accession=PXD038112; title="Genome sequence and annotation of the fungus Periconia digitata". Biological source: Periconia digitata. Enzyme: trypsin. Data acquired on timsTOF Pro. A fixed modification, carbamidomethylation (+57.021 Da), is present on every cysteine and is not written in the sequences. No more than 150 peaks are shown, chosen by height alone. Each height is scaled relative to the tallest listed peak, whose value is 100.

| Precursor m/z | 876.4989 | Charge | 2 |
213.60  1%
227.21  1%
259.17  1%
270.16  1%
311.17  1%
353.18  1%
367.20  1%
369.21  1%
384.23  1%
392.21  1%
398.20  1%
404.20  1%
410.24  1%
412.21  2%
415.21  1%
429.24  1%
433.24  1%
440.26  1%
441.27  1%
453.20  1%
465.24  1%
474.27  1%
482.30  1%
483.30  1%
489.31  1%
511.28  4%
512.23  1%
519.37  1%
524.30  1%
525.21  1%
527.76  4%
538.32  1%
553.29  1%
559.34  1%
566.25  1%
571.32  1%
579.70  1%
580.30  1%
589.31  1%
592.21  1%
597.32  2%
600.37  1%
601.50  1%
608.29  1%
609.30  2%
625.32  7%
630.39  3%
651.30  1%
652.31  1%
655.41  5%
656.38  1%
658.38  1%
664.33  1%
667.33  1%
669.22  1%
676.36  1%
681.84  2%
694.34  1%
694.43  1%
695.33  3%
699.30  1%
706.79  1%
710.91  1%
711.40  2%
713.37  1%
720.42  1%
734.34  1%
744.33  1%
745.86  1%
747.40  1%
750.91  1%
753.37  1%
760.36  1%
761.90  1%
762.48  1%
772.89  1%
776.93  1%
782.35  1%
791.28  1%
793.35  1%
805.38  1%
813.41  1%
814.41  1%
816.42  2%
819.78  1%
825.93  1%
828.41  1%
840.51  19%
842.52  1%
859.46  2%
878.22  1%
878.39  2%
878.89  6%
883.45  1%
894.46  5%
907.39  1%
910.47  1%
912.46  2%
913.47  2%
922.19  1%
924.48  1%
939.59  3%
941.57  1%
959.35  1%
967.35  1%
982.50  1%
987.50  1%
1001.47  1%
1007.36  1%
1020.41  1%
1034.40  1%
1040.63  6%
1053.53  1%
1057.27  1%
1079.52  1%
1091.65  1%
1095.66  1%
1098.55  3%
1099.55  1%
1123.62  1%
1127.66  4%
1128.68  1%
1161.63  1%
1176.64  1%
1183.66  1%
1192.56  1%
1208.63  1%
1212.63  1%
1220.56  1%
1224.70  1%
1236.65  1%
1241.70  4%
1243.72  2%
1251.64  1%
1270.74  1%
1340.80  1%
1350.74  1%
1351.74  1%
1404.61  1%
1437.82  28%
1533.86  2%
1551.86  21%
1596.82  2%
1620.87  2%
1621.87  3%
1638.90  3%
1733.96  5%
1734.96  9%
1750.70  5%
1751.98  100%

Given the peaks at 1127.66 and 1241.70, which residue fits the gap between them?
The peaks are 114.04 apart, matching asparagine (N) with residue mass 114.04.

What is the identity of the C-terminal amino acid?
K = lysine.

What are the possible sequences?
ISNPVNSTVPIAAEVLK, 99%

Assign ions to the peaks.
311.17 is int. NPV; 398.20 is int. SNPV; 412.21 is b4; 511.28 is b5; 559.34 is y5; 608.29 is b6-NH3; 625.32 is b6; 630.39 is y6; 694.34 is b7-H2O; 695.33 is b7-NH3; 710.91 is y14-NH3++; 813.41 is b8; 814.41 is b8 isotope; 840.51 is y8; 894.46 is b9-H2O; 912.46 is b9; 913.47 is b9 isotope; 939.59 is y9; 1040.63 is y10; 1127.66 is y11; 1224.70 is y12-NH3; 1241.70 is y12; 1340.80 is y13; 1437.82 is y14; 1533.86 is y15-H2O; 1551.86 is y15; 1620.87 is y16-H2O; 1621.87 is y16-NH3; 1638.90 is y16; 1751.98 is prec